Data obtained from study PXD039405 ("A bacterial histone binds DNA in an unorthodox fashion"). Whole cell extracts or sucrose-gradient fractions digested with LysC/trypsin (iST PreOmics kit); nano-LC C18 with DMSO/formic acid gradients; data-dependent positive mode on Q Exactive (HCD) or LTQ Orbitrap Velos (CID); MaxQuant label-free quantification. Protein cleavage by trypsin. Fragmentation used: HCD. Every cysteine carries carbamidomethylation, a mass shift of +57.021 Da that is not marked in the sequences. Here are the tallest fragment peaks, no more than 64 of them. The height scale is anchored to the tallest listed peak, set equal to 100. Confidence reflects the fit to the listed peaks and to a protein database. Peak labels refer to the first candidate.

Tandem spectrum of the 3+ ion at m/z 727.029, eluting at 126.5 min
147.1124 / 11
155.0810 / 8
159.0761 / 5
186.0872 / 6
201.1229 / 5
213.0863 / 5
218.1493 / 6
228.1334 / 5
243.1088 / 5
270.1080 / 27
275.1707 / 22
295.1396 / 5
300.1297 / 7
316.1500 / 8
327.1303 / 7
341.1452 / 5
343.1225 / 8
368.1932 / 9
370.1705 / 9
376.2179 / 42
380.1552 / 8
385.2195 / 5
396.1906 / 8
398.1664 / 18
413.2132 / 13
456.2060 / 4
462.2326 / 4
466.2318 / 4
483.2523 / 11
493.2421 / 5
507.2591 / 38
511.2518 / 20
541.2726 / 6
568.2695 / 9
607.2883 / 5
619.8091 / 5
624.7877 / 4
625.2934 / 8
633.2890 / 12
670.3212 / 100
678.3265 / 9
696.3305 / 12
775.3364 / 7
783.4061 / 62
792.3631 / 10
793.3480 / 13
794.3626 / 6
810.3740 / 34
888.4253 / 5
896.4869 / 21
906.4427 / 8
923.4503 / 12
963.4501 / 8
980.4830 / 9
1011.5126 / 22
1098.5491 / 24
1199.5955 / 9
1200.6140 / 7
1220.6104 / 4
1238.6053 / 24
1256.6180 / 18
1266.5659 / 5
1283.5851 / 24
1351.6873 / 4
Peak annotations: 147.1124: y1 +K | 218.1493: y2 +A | 275.1707: y3 +G | 376.2179: y4 +T | 507.2591: y5 +M | 670.3212: y6 +Y | 783.4061: y7 +L | 896.4869: y8 +L | 1011.5126: y9 +D | 1098.5491: y10 +S | 1199.5955: y11 +T | 1256.6180: y12 +G | 155.0810: b2 +GP | 270.1080: b3 +D | 327.1303: b4 +G | 398.1664: b5 +A | 511.2518: b6 +L | 568.2695: b7 +G | 625.2934: b8 +G | 696.3305: b9 +A | 810.3740: b10 +N | 923.4503: b11 +L | 980.4830: b12 +G | 1283.5851: b15 +TSD | 201.1229: y2-NH3 | 1238.6053: y12-H2O | 619.8091: y12-H2O^2 | 1351.6873: y13-H2O | 380.1552: b5-H2O | 493.2421: b6-H2O | 607.2883: b8-H2O | 792.3631: b10-H2O | 793.3480: b10-NH3 | 963.4501: b12-NH3 | 1266.5659: b15-NH3 | 370.1705: a5 | 483.2523: a6 | 159.0761: int. GT | 186.0872: int. AN | 213.0863: int. PD | 228.1334: int. NL | 243.1088: int. GAN | 300.1297: int. GGAN | 316.1500: int. SDL | 341.1452: int. PDGA
Shortlist:
  GPDGALGGANLGTSDLLYMTGAK (prob. 99%)
Modified residues: none
Formula: C93H151N25O33S
Intensity explained: 85%
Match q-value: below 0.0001
Protein match: Porin (B9G79_16030, A0A1Z3NC01)
Protein's organism: Bdellovibrio bacteriovorus
Neutral mass: 2178.065 Da